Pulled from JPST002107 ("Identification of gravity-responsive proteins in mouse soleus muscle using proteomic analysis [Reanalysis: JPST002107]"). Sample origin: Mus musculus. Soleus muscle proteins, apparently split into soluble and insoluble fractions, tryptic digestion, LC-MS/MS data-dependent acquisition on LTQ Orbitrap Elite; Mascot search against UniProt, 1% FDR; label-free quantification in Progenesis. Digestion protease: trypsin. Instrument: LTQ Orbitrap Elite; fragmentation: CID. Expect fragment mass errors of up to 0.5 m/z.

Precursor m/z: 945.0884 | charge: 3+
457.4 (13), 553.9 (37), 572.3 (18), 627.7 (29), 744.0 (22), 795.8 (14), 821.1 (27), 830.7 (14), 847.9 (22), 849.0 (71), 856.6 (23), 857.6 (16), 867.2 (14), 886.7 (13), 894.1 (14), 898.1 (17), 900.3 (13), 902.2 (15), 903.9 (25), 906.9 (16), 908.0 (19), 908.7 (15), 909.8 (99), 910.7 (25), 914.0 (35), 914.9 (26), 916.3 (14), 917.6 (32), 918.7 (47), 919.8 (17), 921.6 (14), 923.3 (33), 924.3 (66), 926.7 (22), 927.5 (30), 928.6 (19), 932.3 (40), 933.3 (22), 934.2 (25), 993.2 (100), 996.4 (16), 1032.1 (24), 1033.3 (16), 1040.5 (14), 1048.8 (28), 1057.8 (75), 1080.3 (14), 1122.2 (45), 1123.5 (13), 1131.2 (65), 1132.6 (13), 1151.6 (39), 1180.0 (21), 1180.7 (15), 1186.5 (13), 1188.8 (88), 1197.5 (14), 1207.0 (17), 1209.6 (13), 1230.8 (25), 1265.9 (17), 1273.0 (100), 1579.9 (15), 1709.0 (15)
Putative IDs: {"(+43.01)-ADDLDFETGDAGASATFPM(+15.99)QC(+57.02)SALRK": 0.30, "anything else": 0.70}
What each peak is:
mz,ion
553.9,y9^2+
821.1,y15^2+
830.7,y23^3+
856.6,y16^2+
903.9,b18-H2O^2+
914.0,y17^2+
932.3,b8-H2O
933.3,b8-H2O M+1
993.2,y19^2+
1057.8,y20^2+
1131.2,y21^2+
1188.8,y22^2+
1209.6,b23^2+
1265.9,b24^2+